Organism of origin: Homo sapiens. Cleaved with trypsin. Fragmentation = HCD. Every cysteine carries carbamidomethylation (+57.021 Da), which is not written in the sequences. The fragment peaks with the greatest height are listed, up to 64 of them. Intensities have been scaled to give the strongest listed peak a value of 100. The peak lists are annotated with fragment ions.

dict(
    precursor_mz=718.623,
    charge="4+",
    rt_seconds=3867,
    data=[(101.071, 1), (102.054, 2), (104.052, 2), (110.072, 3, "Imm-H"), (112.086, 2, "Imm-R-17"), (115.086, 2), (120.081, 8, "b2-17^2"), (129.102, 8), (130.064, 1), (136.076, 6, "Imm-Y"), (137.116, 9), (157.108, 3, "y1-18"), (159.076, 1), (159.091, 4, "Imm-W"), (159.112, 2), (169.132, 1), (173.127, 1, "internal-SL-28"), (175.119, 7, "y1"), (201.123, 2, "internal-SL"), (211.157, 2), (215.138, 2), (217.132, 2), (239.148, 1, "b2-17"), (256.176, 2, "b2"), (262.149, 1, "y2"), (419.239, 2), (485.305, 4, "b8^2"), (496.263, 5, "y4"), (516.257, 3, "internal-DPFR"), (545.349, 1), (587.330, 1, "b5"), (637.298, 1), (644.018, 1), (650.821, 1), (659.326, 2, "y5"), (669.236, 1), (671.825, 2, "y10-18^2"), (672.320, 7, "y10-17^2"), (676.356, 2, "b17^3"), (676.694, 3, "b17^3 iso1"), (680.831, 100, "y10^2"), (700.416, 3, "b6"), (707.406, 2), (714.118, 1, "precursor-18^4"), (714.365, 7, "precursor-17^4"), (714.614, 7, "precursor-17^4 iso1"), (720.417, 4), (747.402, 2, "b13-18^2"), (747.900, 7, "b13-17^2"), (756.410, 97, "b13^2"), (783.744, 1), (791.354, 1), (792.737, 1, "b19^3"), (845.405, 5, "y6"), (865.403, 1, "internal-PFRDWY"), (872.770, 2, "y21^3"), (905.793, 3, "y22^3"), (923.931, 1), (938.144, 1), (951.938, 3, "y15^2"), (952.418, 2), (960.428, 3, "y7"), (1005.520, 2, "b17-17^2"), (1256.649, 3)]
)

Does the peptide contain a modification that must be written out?
No, none to report.

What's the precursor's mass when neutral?
2870.463 Da, which is the difference m/z − 1.00728 multiplied by 4.

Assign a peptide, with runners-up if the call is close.
RVPFSLLRGPSWDPFRDWYPHSR, probability 99%

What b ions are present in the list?
b2, b5, b6, b8, b13, b17 and b19.